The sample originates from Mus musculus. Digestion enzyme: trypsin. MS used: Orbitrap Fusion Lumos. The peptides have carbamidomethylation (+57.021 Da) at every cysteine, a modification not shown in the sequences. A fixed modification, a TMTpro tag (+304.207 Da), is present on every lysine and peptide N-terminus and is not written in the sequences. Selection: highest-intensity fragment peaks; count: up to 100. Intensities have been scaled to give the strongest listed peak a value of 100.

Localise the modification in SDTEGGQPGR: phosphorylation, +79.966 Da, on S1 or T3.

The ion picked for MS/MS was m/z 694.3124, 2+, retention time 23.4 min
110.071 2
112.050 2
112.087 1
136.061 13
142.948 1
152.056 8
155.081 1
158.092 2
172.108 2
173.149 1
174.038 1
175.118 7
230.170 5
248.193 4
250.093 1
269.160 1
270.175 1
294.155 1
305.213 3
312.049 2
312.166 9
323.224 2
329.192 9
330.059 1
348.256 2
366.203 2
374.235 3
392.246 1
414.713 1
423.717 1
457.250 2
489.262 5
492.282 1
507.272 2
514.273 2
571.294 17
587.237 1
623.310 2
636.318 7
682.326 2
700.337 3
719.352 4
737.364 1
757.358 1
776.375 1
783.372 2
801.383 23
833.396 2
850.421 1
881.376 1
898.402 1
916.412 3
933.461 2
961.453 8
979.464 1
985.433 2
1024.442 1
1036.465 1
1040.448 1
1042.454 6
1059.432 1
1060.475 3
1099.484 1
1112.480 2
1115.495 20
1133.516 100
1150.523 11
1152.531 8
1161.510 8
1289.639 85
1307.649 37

site: S1 | peptide: S(+79.97)DTEGGQPGR. It is S1, and not T3, that fits b2 at 587.237, y8 at 801.383 and y9 at 916.412.

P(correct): 98%
What each peak is: 801.383 (y8), 571.294 (y6), 312.166 (y3-NH3), 329.192 (y3), 961.453 (b7-H3PO4), 175.118 (y1), 489.262 (b2-H3PO4), 719.352 (b4-H3PO4), 916.412 (y9), 305.213 (intact tag), 700.337 (y7), 833.396 (b6-H3PO4), 158.092 (y1-NH3), 783.372 (y8-H2O), 682.326 (y7-H2O), 457.250 (y4), 514.273 (y5), 112.087 (imm R-NH3), 587.237 (b2), 776.375 (b5-H3PO4), 1059.432 (b7), 898.402 (y9-H2O)